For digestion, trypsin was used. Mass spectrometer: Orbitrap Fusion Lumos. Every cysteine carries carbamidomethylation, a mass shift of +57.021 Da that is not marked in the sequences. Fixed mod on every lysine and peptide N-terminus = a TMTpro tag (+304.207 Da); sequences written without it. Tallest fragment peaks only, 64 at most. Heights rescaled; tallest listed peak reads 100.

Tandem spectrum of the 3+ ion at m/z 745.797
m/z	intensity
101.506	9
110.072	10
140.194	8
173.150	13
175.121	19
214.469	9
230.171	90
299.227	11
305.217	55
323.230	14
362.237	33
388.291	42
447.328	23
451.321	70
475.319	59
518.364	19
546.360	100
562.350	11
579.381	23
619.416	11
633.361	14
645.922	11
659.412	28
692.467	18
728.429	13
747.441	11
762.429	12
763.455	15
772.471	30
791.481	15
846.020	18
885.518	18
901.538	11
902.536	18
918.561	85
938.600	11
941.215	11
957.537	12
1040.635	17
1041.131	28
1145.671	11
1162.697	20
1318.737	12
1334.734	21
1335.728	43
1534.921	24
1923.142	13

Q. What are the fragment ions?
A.
tag ion: 305.217
b1: 362.237
a2: 447.328
y1: 451.321
b2: 475.319
a3: 518.364
b3: 546.360
y2-NH3: 562.350
y2: 579.381
b7++: 659.412
y3: 692.467
b9-H2O++: 763.455
b9++: 772.471
b6: 885.518
y5-NH3: 901.538
y5: 918.561

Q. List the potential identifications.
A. GLAPQNKPELQK
Match confidence: near certain

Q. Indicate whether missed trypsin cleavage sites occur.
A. None.

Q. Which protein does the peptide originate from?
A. Protein FAM107B (Fam107b, Q3TGF2), residues 44 to 55.

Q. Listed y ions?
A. y1, y2, y3 and y5.

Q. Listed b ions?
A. b1, b2, b3, b6, b7 and b9.